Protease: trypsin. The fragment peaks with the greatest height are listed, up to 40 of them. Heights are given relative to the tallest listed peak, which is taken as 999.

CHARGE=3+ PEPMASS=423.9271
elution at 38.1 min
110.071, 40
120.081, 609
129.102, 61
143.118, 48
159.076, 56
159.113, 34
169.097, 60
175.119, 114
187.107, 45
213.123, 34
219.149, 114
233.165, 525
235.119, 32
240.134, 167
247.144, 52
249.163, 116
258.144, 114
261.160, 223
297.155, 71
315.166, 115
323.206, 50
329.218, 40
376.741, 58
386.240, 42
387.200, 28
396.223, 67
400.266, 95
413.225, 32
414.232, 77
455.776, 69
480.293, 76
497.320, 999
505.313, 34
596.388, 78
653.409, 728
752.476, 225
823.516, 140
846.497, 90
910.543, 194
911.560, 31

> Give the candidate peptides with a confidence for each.
LFVSAVGVPPKR, 99%

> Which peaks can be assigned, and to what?
120.081 [imm. F] | 159.076 [int SA] | 159.113 [int VS-CO] | 169.097 [int VS-H2O] | 175.119 [y1] | 187.107 [int VS] | 219.149 [int FV-CO] | 233.165 [a2] | 240.134 [int VSA-H2O] | 247.144 [int FV] | 249.163 [y4^2+] | 258.144 [int VSA] | 261.160 [b2] | 315.166 [int SAVG] | 323.206 [int PPK] | 376.741 [y7^2+] | 400.266 [y3] | 455.776 [y9^2+] | 480.293 [y4-NH3] | 497.320 [y4] | 505.313 [y10^2+] | 596.388 [y5] | 653.409 [y6] | 752.476 [y7] | 823.516 [y8] | 910.543 [y9]

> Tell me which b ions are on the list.
b2.

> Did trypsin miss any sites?
The chain stayed uncut after K11, which makes 1.

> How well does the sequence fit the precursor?
The m/z should be 423.9274 in theory, so the error is -0.8 ppm.

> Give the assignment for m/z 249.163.
m/z 249.163 is assigned as y4^2+, that is, the last 4 residues (PPKR), charge 2+.